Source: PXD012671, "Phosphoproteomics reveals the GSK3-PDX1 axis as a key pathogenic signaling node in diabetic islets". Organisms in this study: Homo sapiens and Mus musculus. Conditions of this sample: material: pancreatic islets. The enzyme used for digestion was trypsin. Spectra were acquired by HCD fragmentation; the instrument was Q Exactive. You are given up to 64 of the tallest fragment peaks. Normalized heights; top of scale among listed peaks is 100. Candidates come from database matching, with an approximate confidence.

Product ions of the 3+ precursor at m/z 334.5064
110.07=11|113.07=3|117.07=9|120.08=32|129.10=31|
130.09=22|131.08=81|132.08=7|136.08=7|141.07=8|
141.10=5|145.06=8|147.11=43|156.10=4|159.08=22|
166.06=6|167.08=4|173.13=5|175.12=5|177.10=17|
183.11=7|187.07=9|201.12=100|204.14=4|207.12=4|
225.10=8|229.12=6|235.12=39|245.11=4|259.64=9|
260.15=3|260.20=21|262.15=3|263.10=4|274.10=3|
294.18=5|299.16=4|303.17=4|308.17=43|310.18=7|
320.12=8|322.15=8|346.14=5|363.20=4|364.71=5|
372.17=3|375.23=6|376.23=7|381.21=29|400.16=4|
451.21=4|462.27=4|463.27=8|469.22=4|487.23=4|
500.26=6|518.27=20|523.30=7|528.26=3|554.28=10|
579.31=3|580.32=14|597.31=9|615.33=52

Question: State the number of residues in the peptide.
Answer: A total of 9 residues.

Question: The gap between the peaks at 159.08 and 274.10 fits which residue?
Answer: With a residue mass of 115.03, aspartate (D) matches the gap of 115.02.

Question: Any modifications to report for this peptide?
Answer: No, nothing to report.

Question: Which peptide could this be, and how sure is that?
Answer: SADLPHSFK [0.99]

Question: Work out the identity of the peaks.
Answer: 201.12 is internal DL-CO; 131.08 is a2; 615.33 is y5; 147.11 is y1; 308.17 is y5^2+; 235.12 is internal PH; 120.08 is Imm-F; 129.10 is y1-H2O; 381.21 is y3; 159.08 is b2; 130.09 is y1-NH3; 518.27 is y4; 110.07 is Imm-H; 597.31 is y5-H2O; 259.64 is y4^2+; 187.07 is internal AD; 322.15 is internal PHS; 225.10 is internal HS; 141.07 is b2-H2O; 229.12 is internal DL; 500.26 is y4-H2O; 364.71 is y6^2+; 294.18 is y2; 299.16 is y5-H2O^2+; 469.22 is internal PHSF; 207.12 is internal PH-CO; 363.20 is y3-H2O; 372.17 is internal HSF; 274.10 is b3

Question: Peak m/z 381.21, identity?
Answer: The ion observed at m/z 381.21 is y3. It represents the last 3 residues (SFK), charge 1+.

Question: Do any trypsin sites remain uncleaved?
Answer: None were missed.

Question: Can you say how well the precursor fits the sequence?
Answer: Expected m/z 334.5065; deviation -0.4 ppm.

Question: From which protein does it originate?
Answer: FYVE, RhoGEF and PH domain-containing protein 4 (FGD4, Q96M96, Homo sapiens), residues 702 to 710 (not unique: other genes encoding it, 1).